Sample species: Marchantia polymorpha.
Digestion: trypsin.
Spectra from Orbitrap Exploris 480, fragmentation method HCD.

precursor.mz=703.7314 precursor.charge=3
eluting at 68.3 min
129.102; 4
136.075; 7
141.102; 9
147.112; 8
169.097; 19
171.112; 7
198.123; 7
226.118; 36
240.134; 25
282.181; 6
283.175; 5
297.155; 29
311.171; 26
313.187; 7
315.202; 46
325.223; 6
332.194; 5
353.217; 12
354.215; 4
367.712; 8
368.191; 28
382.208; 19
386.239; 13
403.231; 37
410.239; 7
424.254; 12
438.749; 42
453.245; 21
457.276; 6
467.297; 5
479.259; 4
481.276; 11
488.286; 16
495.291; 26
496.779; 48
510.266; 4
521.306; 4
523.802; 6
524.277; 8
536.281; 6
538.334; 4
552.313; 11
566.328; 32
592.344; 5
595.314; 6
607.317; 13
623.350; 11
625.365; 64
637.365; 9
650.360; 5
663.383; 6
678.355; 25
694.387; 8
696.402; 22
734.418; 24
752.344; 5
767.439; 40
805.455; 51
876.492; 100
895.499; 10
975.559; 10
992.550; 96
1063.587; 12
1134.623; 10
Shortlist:
1. APAIAAAPAAAVAAPQAAPAAAPAK, 0.98
Molecular formula: C95H157N27O27
Monoisotopic mass: 2108.1742 Da
Mass error: -0.9 ppm
Matched intensity: 76%
Cleavages seen: 21 of 24
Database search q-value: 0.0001
Order not shown by the fragments: A1-P2, P19-A20, P23-A24
Interpreted peaks: y1 at 147.112, y3 at 315.202, y4 at 386.239, y5 at 457.276, y7 at 625.365, y7^2 at 313.187, y8 at 696.402, y9 at 767.439, y10 at 895.499, y11 at 992.550, y11^2 at 496.779, y12 at 1063.587, y13 at 1134.623, b2 at 169.097, b3 at 240.134, b4 at 353.217, b5 at 424.254, b6 at 495.291, b7 at 566.328, b8 at 663.383, b9 at 734.418, b10 at 805.455, b11 at 876.492, b12 at 975.559, y1-H2O at 129.102, a2 at 141.102, a4 at 325.223, a6 at 467.297, a7 at 538.334, int. AV at 171.112, int. PQ-CO at 198.123, int. PQ at 226.118, int. PAI at 282.181, int. APQ at 297.155, int. AAAP at 311.171, int. AAPQ at 368.191, int. PAAAV at 410.239, int. PAAAPA at 479.259, int. PAAAVA at 481.276, int. PQAAPA at 536.281